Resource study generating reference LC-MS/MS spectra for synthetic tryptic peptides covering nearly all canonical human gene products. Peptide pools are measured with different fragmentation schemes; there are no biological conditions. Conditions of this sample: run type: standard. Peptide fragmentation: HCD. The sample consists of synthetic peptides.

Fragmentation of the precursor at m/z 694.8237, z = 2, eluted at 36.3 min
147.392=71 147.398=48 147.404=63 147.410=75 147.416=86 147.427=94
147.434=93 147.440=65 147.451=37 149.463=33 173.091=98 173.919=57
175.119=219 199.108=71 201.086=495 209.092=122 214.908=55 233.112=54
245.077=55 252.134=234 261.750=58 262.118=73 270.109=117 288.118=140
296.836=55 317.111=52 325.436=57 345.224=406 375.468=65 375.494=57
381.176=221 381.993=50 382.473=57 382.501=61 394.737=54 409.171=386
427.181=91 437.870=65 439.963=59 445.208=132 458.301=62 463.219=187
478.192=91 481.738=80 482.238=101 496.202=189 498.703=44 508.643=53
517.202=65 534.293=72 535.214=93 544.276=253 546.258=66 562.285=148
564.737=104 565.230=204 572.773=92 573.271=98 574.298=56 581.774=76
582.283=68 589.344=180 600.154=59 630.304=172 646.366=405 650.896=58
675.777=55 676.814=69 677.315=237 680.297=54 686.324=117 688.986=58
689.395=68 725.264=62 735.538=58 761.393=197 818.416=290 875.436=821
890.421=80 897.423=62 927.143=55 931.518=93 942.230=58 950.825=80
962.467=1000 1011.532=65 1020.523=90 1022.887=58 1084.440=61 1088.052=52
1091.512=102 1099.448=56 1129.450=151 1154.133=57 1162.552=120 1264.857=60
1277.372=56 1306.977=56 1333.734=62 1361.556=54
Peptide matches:
1. EPAESGGDGPFGLR	99%
Elemental formula: C59H89N17O22; Calculated monoisotopic mass: 1387.6368 Da; Precursor mass error: -2.9 ppm
Marked peaks:
173.091  AE-CO internal
175.119  y1
199.108  a2
201.086  AE internal
209.092  b2-H2O
270.109  DGP internal
288.118  AES internal
317.111  SGGD internal
345.224  y3
409.171  b4-H2O
427.181  b4
481.738  y10 2+
496.202  b5-H2O
546.258  y11 2+
572.773  y12-H2O 2+
573.271  y12-H2O 2+ M+1
581.774  y12 2+
589.344  y5
630.304  y13 2+
646.366  y6
761.393  y7
818.416  y8
875.436  y9
962.467  y10
1091.512  y11
1162.552  y12